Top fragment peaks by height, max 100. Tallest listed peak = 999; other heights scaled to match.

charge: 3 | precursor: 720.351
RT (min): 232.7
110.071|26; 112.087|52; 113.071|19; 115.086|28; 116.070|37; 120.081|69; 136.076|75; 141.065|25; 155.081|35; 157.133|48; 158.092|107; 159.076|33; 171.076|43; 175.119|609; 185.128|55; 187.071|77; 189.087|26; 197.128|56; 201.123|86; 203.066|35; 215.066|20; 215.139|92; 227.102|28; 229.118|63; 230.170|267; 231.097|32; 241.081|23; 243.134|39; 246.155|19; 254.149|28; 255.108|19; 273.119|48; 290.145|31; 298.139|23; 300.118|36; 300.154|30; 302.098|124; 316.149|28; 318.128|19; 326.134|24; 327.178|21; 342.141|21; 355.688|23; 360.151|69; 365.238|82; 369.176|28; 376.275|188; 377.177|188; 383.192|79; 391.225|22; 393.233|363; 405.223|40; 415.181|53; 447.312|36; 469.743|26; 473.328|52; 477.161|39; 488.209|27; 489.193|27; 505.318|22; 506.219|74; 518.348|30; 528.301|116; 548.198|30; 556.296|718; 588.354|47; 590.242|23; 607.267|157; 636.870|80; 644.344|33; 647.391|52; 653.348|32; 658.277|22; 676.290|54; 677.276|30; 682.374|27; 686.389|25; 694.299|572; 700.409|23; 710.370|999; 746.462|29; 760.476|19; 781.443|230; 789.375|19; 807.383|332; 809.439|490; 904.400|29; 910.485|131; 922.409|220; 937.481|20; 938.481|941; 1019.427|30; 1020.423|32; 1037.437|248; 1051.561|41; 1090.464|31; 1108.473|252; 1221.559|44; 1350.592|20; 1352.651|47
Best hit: (+229.16)-YYPGVEIADDISTESDR
Posterior probability: 99%
Not ruled out: none found
Mods: a TMT 6/10/11-plex tag on the N-terminus
Calculated monoisotopic mass: 2158.0269 Da
Share of listed intensity explained: 87%
Backbone bonds with an ion: 16 of 16
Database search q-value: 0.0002
Protein match: Uncharacterized protein (CHLRE_17g721250v5, A0A2K3CQB1)
Assignments: 710.370: b4 | 938.481: b6 | 556.296: b2 | 175.119: y1 | 694.299: y6 | 809.439: b5 | 393.233: b1 | 807.383: y7 | 230.170: intact tag | 1108.473: y10 | 1037.437: y9 | 781.443: a5 | 922.409: y8 | 377.177: y3 | 607.267: y5 | 910.485: a6 | 302.098: internal ADD | 528.301: a2 | 158.092: y1-17 | 215.139: internal EI-28 | 201.123: internal IS | 365.238: a1 | 383.192: internal PGVE | 187.071: internal AD | 136.076: Imm-Y | 506.219: y4 | 360.151: y3-17 | 229.118: internal VE | 185.128: internal IA | 676.290: y6-18 | 415.181: internal IADD | 112.087: Imm-R-17 | 157.133: internal IA-28 | 273.119: y2-17 | 1352.651: b10 | 1221.559: y11 | 171.076: internal ST-18 | 1051.561: b7 | 243.134: internal EI | 300.118: internal STE-18 | 203.066: internal SD | 155.081: internal PG | 159.076: internal AD-28 | 231.097: internal TE | 653.348: b3 | 1020.423: y9-18 M+1 | 1090.464: y10-18 | 290.145: y2 | 1019.427: y9-18 | 677.276: y6-17 | 300.154: internal IAD | 904.400: y8-18 | 254.149: internal PGV | 316.149: internal DIS | 488.209: y4-18 | 682.374: a4 | 489.193: y4-17 | 189.087: internal ST | 590.242: y5-17 | 298.139: internal DIS-18 | 1350.592: y12 | 318.128: internal STE | 789.375: y7-18

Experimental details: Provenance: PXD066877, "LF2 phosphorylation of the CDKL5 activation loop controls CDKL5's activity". The sample comes from Chlamydomonas reinhardtii. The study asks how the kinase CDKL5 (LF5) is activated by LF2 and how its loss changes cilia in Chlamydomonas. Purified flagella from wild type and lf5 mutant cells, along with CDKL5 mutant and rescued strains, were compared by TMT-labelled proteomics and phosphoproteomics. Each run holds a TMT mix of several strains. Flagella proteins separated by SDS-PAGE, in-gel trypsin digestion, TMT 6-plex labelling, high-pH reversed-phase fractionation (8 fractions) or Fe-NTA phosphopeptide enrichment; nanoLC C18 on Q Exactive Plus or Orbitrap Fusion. Experimental condition: method: TMT 6-plex, Q Exactive Plus. Enzymatic digestion was performed using trypsin. Fragmentation: HCD.